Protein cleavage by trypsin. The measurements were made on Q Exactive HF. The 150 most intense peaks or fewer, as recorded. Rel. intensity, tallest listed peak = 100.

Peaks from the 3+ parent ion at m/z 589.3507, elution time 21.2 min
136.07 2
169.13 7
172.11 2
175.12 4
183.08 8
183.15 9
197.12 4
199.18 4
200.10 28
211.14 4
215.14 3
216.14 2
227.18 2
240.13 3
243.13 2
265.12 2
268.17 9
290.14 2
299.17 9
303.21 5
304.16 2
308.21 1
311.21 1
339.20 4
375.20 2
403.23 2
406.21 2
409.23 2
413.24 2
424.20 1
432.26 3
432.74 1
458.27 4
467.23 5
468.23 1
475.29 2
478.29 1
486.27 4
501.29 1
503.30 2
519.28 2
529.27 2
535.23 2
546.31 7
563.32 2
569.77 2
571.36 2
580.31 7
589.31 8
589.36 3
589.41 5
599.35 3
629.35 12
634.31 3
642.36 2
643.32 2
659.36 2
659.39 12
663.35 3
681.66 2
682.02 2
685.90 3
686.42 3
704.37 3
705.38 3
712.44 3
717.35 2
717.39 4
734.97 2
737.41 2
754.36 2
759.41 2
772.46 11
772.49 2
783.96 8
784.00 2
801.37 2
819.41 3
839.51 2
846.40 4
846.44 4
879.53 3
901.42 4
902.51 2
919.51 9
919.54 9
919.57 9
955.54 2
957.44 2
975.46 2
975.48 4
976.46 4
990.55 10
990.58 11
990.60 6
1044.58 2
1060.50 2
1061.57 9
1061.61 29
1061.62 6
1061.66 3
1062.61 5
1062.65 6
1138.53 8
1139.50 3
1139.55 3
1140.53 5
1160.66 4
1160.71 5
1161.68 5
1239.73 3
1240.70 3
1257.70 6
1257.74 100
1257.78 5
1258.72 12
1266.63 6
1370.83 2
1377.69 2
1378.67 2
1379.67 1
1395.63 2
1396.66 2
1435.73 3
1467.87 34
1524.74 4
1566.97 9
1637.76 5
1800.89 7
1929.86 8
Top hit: AQVPIPVAAFLLNEKR, confident, 99%
Modified residues: none; Precursor error: +3.0 ppm; Neutral mass: 1765.030 Da
Ion assignments: 1257.74 is y11 | 1467.87 is y13 | 1061.61 is y9 | 200.10 is b2 | 659.39 is y5 | 772.46 is y6 | 990.58 is y8 | 299.17 is b3 | 183.15 is internal PI-CO | 1566.97 is y14 | 268.17 is internal PVA | 919.54 is y7 | 183.08 is b2-NH3 | 783.96 is y14 2+ | 546.31 is y4 | 1062.61 is y9 isotope | 303.21 is y2 | 339.20 is internal PVAA | 1160.66 is y10 | 211.14 is internal PI | 486.27 is internal PVAAF | 175.12 is y1 | 1239.73 is y11-H2O | 432.26 is y3 | 685.90 is y12 2+ | 1240.70 is y11-NH3 | 642.36 is y5-NH3 | 403.23 is internal AAFL | 529.27 is y4-NH3 | 1370.83 is y12 | 902.51 is y7-NH3 | 1044.58 is y9-NH3 | 172.11 is a2